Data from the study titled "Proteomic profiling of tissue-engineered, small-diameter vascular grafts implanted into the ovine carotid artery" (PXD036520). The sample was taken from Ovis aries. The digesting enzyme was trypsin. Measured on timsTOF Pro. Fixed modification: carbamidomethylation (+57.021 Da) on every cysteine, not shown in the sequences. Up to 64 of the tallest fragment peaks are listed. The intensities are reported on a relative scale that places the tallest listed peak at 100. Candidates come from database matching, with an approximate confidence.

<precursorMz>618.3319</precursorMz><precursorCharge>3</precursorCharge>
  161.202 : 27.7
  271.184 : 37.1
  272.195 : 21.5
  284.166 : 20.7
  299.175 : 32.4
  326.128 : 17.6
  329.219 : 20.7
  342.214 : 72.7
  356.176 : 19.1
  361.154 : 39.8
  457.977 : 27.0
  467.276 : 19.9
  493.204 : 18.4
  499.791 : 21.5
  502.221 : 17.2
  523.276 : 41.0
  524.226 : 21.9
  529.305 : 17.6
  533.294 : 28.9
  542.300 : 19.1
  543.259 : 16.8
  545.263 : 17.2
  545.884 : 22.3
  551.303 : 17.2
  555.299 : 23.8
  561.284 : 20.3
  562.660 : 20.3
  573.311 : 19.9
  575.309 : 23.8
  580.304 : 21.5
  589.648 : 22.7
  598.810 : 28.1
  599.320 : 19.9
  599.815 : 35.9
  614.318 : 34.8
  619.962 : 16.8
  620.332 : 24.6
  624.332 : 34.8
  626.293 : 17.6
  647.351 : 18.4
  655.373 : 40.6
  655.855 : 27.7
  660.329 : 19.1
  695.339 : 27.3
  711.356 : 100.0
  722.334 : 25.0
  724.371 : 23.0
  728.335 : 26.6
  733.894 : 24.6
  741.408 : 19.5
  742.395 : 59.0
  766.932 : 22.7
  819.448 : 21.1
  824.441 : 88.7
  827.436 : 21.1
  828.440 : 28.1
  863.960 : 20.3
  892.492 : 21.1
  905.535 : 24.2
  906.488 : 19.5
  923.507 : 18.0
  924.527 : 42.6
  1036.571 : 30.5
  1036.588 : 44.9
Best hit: AGAGLSSLCLVLSTRPHN - near certain
PTMs: only the fixed ones | Matched intensity: 29% | Observed mass: 1851.974 Da | Order taken from the database: A1-A3, G4-L5, S6-L8, R15-N18
Fragment annotation:
mz,ion
356.176,y6 2+
361.154,SLC internal
523.276,y4
598.810,y10 2+
624.332,y5
711.356,y6
742.395,y13 2+
824.441,y7
827.436,y15 2+
906.488,y8-NH3
923.507,y8
1036.588,y9